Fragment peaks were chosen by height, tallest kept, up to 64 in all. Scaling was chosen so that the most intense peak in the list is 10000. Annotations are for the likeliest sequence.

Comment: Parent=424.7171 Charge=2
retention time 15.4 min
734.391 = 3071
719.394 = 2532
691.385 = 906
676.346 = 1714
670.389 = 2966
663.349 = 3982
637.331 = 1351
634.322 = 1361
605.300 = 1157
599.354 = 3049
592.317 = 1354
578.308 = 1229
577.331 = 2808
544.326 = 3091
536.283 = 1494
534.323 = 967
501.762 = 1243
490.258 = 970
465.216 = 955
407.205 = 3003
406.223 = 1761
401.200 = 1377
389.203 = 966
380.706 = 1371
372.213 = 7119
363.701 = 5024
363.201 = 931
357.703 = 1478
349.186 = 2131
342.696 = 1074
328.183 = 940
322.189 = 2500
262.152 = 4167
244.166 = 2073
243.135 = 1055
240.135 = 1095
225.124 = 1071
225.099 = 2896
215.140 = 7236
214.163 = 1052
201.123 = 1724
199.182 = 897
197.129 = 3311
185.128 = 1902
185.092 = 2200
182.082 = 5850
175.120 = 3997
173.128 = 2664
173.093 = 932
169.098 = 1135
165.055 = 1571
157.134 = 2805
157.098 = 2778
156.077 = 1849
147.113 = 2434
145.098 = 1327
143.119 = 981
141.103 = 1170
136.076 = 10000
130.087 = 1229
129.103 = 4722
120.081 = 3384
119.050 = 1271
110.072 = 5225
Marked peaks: 175.120: y1, 605.300: y5, 676.346: y6, 389.203: y7++, 173.093: b2, 145.098: a2
Putative peptide: ATAMDLAR
Match probability: 70%
Not ruled out: something else, 30%
Neutral mass: 847.420 Da

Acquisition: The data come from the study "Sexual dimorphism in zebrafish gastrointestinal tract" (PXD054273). The sample was taken from Danio rerio. Digestion enzyme: trypsin. Recorded with HCD fragmentation (instrument: Q Exactive HF).